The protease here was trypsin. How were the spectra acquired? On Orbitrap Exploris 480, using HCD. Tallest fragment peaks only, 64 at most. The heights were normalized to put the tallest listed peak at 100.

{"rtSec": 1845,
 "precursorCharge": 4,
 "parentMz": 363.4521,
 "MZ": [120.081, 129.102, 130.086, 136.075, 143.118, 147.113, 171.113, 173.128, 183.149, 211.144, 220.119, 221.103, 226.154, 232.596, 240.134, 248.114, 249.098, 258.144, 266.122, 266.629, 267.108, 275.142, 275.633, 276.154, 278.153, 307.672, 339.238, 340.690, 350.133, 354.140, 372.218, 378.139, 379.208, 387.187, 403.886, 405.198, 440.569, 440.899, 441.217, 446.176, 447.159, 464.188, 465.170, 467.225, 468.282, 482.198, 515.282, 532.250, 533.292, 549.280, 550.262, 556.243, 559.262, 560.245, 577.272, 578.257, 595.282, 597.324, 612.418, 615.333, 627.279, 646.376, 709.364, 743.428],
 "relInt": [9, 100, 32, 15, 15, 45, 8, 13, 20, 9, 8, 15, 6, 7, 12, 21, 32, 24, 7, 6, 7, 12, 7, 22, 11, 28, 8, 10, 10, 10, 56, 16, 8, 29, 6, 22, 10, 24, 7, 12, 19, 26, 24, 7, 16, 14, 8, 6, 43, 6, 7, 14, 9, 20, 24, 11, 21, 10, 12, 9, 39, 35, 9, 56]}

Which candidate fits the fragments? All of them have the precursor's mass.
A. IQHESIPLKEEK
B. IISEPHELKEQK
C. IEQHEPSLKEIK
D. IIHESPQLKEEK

Option: A; peptide: IQHESIPLKEEK. Number of matched b and y ions: 10 for A, 1 for B, 1 for C and 5 for D.

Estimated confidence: 0.99
Identified fragments: y1-H2O = 129.102, y1-NH3 = 130.086, y1 = 147.113, y2-H2O = 258.144, y2 = 276.154, int PLK = 339.238, int HES = 354.140, y6++ = 372.218, b3 = 379.208, y3-H2O = 387.187, y10+++ = 403.886, y3 = 405.198, int HESI = 467.225, int PLKE = 468.282, int QHES = 482.198, y4-H2O = 515.282, y4 = 533.292, b5-H2O = 577.272, b5-NH3 = 578.257, b5 = 595.282, int PLKEE = 597.324, y5 = 646.376, y6 = 743.428